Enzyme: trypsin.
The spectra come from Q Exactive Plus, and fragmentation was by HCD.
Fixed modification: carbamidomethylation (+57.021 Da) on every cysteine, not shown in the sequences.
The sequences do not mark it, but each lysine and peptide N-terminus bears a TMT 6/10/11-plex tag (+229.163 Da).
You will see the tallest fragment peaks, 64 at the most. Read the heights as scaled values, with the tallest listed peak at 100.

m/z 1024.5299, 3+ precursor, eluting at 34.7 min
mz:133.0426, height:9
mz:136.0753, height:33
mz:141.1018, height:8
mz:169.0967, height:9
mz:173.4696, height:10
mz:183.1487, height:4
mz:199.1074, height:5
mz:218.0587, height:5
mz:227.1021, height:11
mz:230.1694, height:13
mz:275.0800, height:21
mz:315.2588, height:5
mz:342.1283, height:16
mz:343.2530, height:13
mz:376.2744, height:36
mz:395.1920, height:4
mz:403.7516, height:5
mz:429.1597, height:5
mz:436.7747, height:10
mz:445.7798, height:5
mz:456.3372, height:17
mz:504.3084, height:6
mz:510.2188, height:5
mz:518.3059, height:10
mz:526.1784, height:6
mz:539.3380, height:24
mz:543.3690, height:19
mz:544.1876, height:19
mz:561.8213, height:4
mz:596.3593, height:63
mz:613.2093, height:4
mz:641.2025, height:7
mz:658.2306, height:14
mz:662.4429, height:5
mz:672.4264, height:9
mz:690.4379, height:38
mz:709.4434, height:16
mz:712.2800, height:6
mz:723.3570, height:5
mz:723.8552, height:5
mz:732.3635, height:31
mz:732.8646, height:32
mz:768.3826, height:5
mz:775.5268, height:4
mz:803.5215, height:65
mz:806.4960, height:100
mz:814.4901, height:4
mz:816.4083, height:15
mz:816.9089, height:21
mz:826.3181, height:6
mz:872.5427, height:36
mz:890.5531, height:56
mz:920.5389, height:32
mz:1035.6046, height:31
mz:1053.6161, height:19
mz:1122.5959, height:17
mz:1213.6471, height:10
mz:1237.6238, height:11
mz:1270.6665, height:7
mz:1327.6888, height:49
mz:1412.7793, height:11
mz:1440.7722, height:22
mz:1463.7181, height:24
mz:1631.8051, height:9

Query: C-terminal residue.
K = lysine.

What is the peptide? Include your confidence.
#1 IISFLSYCGGLPAPEDSDNPLGYK (0.99)

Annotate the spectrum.
376.2744 = y1 | 539.3380 = y2 | 596.3593 = y3 | 709.4434 = y4 | 806.4960 = y5 | 403.7516 = y5^2 | 920.5389 = y6 | 1122.5959 = y8 | 1237.6238 = y9 | 1463.7181 = y11 | 732.3635 = y11^2 | 1631.8051 = y13 | 816.4083 = y13^2 | 343.2530 = b1 | 456.3372 = b2 | 543.3690 = b3 | 690.4379 = b4 | 803.5215 = b5 | 890.5531 = b6 | 1053.6161 = b7 | 1213.6471 = b8 | 1270.6665 = b9 | 1327.6888 = b10 | 1440.7722 = b11 | 723.3570 = y11-H2O^2 | 723.8552 = y11-NH3^2 | 672.4264 = b4-H2O | 872.5427 = b6-H2O | 1035.6046 = b7-H2O | 315.2588 = a1 | 662.4429 = a4 | 775.5268 = a5 | 1412.7793 = a11 | 141.1018 = internal PA-CO | 169.0967 = internal PA | 199.1074 = internal PE-CO | 218.0587 = internal CG | 227.1021 = internal PE | 275.0800 = internal CGG | 342.1283 = internal PED | 395.1920 = internal PAPE | 429.1597 = internal PEDS | 510.2188 = internal PAPED | 544.1876 = internal PEDSD | 658.2306 = internal PEDSDN | 133.0426 = Imm-C(cam) | 136.0753 = Imm-Y | 230.1694 = cleaved tag | 732.8646 = y11^2 iso1 | 816.9089 = y13^2 iso1

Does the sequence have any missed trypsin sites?
Missed sites: 0.

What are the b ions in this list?
b1, b2, b3, b4, b5, b6, b7, b8, b9, b10 and b11.